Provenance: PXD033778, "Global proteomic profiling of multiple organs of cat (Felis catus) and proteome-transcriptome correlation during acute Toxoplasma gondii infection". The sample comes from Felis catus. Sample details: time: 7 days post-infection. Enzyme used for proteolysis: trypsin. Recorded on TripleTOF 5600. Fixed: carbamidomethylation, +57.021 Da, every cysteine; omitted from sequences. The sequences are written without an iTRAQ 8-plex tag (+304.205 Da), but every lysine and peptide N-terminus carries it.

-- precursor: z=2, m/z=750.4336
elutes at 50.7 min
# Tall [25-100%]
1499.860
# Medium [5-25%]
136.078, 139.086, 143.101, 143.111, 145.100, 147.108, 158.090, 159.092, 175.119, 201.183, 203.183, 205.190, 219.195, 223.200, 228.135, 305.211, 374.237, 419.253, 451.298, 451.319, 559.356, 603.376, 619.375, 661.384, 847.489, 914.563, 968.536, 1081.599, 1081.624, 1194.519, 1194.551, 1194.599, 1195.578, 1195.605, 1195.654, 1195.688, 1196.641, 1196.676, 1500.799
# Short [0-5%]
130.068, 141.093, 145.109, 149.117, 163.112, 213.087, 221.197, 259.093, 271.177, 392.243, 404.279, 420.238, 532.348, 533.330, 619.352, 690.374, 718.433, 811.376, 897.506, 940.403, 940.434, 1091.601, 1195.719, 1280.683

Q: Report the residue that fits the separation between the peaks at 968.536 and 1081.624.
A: gap=113.088; residue=leucine or isoleucine (L/I); residue mass=113.084

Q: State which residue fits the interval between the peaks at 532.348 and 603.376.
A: The difference is 71.028, which corresponds to alanine (A), residue mass 71.037.

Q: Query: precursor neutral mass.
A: 1498.853 Da; that is (m/z − 1.00728) times 2.

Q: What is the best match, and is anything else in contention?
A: NLAFYWILR
Probability correct: 98%

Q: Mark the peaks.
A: 175.12: y_1 | 1195.65: b_7-NH3 | 419.25: b_1 | 136.08: immonium Y | 968.54: y_7 | 305.21: cleaved tag | 603.38: b_3 | 159.09: immonium W | 1081.62: y_8 | 158.09: y_1-NH3 | 532.35: b_2 | 897.51: y_6 | 271.18: y_2-NH3

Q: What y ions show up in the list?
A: y1, y6, y7 and y8.